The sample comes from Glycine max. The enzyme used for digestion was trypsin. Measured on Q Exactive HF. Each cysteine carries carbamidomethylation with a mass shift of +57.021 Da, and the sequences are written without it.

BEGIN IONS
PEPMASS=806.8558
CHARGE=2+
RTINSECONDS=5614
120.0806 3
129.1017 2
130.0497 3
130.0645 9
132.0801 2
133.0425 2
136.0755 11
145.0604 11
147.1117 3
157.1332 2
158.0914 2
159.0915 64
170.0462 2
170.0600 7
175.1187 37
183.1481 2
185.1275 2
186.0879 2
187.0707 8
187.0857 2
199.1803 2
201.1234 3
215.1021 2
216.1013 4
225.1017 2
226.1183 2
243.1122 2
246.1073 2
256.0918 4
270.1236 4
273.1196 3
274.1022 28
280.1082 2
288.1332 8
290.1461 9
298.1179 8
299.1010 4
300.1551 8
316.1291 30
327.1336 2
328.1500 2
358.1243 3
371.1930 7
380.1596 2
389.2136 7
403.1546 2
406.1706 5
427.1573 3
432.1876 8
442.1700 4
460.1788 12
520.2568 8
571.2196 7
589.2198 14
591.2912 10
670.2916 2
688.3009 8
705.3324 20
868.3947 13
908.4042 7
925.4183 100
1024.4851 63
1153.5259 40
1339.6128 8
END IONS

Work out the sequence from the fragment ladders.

With m/z 806.8558 and charge 2+, the precursor has a neutral mass of 1611.697 Da.

The y ions, taken from the C-terminus, build up from water plus a proton (19.018):
y1 175.1187: +156.1009 = R
y2 290.1461: +115.0274 = D
y3 389.2136: +99.0675 = V
y4 520.2568: +131.0432 = M
y5 591.2912: +71.0344 = A
y6 705.3324: +114.0412 = N
y7 868.3947: +163.0623 = Y
y8 925.4183: +57.0236 = G
y9 1024.4851: +99.0668 = V
y10 1153.5259: +129.0408 = E
y11 1339.6128: +186.0869 = W
Last y ion to whole peptide (MH+): 273.09 = a mass that would fit S + W

Beginning at a proton (1.007), read the b ions from the N-terminus:
b2 145.0604: +144.0531 = a mass that would fit G + S
b3 274.1022: +129.0418 = E
b4 460.1788: +186.0766 = W
b5 589.2198: +129.0410 = E
b6 688.3009: +99.0811 = V

These steps get as far as [144.0531]EWEVGYNAMVDR, leaving the gaps open.

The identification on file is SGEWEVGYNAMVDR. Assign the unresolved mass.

144.0531: SG, 144.053 by calculation
Its calculated mass is 1611.699 Da, and the precursor gives 1611.697.

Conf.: firm, 99%
What each peak is: 136.0755 [imm. Y]; 145.0604 [b2+]; 158.0914 [y1-NH3+]; 159.0915 [imm. W]; 175.1187 [y1+]; 186.0879 [internal NA]; 187.0707 [internal GE]; 215.1021 [internal VD]; 246.1073 [a3+]; 256.0918 [b3-H2O+]; 273.1196 [y2-NH3+]; 274.1022 [b3+]; 288.1332 [internal EW-CO]; 290.1461 [y2+]; 298.1179 [internal EW-H2O]; 316.1291 [internal EW]; 389.2136 [y3+]; 406.1706 [internal GYNA]; 432.1876 [a4+]; 442.1700 [b4-H2O+]; 460.1788 [b4+]; 520.2568 [y4+]; 571.2196 [b5-H2O+]; 589.2198 [b5+]; 591.2912 [y5+]; 688.3009 [b6+]; 705.3324 [y6+]; 868.3947 [y7+]; 925.4183 [y8+]; 1024.4851 [y9+]; 1153.5259 [y10+]; 1339.6128 [y11+]